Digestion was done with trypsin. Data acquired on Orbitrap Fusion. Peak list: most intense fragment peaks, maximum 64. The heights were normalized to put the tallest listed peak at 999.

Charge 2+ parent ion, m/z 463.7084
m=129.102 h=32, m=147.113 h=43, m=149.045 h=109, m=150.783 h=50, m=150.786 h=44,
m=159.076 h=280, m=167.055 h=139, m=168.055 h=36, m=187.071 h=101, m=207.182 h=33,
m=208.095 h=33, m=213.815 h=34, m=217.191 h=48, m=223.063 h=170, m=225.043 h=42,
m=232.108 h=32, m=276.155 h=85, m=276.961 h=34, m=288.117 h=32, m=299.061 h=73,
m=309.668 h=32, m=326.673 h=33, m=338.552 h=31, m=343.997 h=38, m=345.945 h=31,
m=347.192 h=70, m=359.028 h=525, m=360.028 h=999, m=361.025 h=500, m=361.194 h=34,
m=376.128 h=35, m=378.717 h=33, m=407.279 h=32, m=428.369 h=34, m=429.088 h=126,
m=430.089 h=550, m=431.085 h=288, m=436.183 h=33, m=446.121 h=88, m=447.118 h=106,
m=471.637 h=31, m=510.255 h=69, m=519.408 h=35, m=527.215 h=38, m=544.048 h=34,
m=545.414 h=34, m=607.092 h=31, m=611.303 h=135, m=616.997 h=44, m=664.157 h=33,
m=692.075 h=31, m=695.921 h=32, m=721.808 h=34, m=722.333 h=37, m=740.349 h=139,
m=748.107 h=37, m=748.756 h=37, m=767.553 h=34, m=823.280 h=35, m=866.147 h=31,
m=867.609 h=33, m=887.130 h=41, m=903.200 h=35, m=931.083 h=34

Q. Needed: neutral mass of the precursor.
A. Neutral mass = 2 × (m/z − 1.00728) = 925.402 Da.

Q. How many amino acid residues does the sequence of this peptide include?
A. Length: 8 residues.

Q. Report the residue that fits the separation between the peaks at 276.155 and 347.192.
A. The observed gap, 71.037, agrees with the residue mass of alanine (A), 71.037.

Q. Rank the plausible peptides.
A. DAETYAEK
Chance of being right: 0.99
Other possibilities: none found

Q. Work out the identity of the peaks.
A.
129.102,y1-H2O
147.113,y1
159.076,a2
187.071,b2
276.155,y2
288.117,a3
347.192,y3
510.255,y4
611.303,y5
722.333,y6-H2O
740.349,y6

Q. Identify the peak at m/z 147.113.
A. You are looking at y1 at m/z 147.113, which corresponds to the last residue (K), charge 1+.